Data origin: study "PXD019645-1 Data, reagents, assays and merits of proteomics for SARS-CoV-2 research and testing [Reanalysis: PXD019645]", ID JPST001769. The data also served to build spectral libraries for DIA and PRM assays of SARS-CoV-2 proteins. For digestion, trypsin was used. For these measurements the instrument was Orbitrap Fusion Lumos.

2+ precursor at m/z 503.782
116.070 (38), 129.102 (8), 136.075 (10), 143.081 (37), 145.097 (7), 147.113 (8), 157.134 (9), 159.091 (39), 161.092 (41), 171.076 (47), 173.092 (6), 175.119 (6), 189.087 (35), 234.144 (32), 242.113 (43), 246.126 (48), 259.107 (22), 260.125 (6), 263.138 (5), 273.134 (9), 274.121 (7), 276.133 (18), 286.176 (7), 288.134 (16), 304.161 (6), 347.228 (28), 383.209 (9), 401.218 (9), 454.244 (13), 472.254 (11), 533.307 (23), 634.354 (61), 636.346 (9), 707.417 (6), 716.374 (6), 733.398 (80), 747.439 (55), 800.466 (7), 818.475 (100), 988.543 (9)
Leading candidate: STALTWLSK
Chance of being right: 0.99
Mods: none; Formula: C46H75N11O14; Calculated monoisotopic mass: 1005.5495 Da; Explained intensity: 64%; Precursor neutral mass: 1005.549 Da; Order not fixed by the main ion series: S1-T2
Ions assigned:
ion	m/z
y1	147.113
y2	234.144
y3	347.228
y4	533.307
y5	634.354
y6	747.439
y7	818.475
b2	189.087
b3	260.125
y1-H2O	129.102
y7-H2O	800.466
b2-H2O	171.076
b3-H2O	242.113
a2	161.092
internal TA-CO	145.097
internal TA	173.092
internal TAL	286.176
internal TW	288.134
internal LTW-H2O	383.209
internal LTW	401.218
internal ALTW	472.254
imm W	159.091